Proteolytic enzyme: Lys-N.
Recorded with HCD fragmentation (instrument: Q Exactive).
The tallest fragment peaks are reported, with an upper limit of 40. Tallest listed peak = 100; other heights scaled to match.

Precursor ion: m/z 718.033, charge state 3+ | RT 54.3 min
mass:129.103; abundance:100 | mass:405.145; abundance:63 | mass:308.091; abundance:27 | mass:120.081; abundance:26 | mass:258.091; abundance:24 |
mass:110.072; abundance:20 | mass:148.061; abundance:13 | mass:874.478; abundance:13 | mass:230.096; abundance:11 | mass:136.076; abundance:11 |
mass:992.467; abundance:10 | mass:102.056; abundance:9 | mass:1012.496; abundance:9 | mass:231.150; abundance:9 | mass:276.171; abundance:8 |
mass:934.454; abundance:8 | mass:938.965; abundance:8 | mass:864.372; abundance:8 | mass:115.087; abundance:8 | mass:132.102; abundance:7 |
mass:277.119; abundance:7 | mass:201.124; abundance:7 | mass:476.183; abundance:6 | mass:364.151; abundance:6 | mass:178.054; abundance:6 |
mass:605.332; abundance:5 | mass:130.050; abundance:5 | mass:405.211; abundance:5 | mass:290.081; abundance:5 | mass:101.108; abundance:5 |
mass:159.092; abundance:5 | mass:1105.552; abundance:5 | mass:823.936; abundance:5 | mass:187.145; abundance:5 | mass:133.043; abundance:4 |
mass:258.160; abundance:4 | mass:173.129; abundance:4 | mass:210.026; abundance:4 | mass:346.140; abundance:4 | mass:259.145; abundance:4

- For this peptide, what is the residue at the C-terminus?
  E = glutamate.

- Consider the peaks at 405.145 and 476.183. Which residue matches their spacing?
  A gap of 71.038 fits alanine (A), residue mass 71.037.

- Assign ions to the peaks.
  y1: 148.061
y2: 308.091
y3: 405.145
y4: 476.183
y7: 864.372
y8: 992.467
y9: 1105.552
y16^2: 938.965
y17^2: 1012.496
b2: 276.171
b3: 405.211
b5: 605.332
b8: 934.454
b15^2: 874.478
y1-18: 130.050
y2-18: 290.081
b2-18: 258.160
b2-17: 259.145
a1: 101.108
SL-28 internal: 173.129
SL internal: 201.124
PC[Carbamidomethyl]-28 internal: 230.096
PC[Carbamidomethyl] internal: 258.091
FE internal: 277.119
FES-18 internal: 346.140
FES internal: 364.151
immonium E: 102.056
immonium F: 120.081
immonium C(cam): 133.043

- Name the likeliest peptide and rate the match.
  KFESLVDDLIKRTMAPC[Carbamidomethyl]E
Match confidence: 0.99

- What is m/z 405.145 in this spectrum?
  m/z 405.145 is y3: the last 3 residues (PCE), charge 1+.

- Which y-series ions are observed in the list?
  y1, y2, y3, y4, y7, y8, y9, y16 and y17.

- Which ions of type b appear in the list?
  b2, b3, b5, b8 and b15.

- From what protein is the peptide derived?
  Heat shock 70 kDa protein cognate 5 (BOX15_Mlig008834g1, A0A267EW96), residues 334 to 351; number of other genes with the same peptide: 1.